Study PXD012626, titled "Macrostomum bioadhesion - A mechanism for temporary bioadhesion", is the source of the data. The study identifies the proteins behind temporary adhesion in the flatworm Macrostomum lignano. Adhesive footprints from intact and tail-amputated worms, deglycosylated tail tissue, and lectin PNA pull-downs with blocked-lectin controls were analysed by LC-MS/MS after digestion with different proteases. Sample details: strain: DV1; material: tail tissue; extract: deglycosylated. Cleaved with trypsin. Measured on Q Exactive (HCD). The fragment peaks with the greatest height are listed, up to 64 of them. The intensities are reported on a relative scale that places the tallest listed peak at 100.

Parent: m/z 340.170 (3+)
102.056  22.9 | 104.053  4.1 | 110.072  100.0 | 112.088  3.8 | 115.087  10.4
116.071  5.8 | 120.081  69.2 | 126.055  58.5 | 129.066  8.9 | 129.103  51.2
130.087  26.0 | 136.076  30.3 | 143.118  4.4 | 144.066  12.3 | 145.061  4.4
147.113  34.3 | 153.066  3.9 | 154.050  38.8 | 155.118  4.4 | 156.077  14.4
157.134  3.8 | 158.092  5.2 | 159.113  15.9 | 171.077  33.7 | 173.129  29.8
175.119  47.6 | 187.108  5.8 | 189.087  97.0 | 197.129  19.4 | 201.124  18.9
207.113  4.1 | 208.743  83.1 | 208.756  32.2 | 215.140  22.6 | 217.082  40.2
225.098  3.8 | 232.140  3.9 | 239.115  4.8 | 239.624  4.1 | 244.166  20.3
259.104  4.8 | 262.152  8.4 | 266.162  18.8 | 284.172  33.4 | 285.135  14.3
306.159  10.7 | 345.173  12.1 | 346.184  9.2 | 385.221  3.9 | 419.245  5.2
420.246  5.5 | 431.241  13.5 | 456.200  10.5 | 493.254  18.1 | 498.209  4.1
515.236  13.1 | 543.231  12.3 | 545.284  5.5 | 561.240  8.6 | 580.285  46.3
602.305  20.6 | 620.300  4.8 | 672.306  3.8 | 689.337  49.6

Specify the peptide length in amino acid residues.
It has 9 residues.

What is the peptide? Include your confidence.
SELSGNFHK
How sure: 99%

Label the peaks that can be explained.
ion	m/z
immonium E	102.06
immonium H	110.07
immonium F	120.08
y1-H2O	129.10
y1-NH3	130.09
y1	147.11
a2	189.09
b2	217.08
SGN internal	259.10
y2-H2O	266.16
y2	284.17
y6²⁺	345.17
y3	431.24
GNFH internal	456.20
y4	545.28
y5	602.31
y6-NH3	672.31
y6	689.34

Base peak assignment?
The identity of the m/z 110.072 peak is immonium H: the immonium ion of histidine.